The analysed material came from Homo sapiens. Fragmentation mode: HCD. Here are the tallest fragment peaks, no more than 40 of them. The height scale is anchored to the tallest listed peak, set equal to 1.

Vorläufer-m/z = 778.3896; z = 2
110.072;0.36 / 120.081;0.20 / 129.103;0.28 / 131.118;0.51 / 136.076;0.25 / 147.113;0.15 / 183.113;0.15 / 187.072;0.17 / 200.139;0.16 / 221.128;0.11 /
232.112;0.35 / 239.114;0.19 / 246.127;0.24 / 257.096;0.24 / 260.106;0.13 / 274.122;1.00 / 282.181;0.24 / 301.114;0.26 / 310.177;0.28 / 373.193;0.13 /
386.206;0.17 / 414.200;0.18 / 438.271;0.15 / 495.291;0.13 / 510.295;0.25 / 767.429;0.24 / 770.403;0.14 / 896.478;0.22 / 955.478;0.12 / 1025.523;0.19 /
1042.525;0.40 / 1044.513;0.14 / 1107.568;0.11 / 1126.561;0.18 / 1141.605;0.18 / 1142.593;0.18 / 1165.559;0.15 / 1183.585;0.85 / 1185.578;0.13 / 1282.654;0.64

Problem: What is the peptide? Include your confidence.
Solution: IC[Carbamidomethyl]VGTEEGSISIYK
Posterior probability: 99%
Other contenders: nothing close

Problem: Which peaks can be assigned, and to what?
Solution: y1 at 147.11, y2 at 310.18, y4 at 510.30, y7 at 767.43, y8 at 896.48, y9 at 1025.52, y10 at 1126.56, y11 at 1183.59, y12 at 1282.65, b2 at 274.12, b3 at 373.19, y1-H2O at 129.10, y11-H2O at 1165.56, a2 at 246.13, internal-EG at 187.07, internal-C[Carbamidomethyl]V-CO at 232.11, internal-C[Carbamidomethyl]V at 260.11, immonium Y at 136.08

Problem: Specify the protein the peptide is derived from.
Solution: Rho guanine nucleotide exchange factor 10 (ARHGEF10, O15013), residues 991 to 1004.

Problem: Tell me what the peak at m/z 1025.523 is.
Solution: The signal at m/z 1025.523 is annotated y9: the last 9 residues (EEGSISIYK), charge 1+.

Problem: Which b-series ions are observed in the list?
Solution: b2 and b3.

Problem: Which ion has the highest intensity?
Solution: m/z 274.122 is due to b2, that is, the first 2 residues (IC), charge 1+.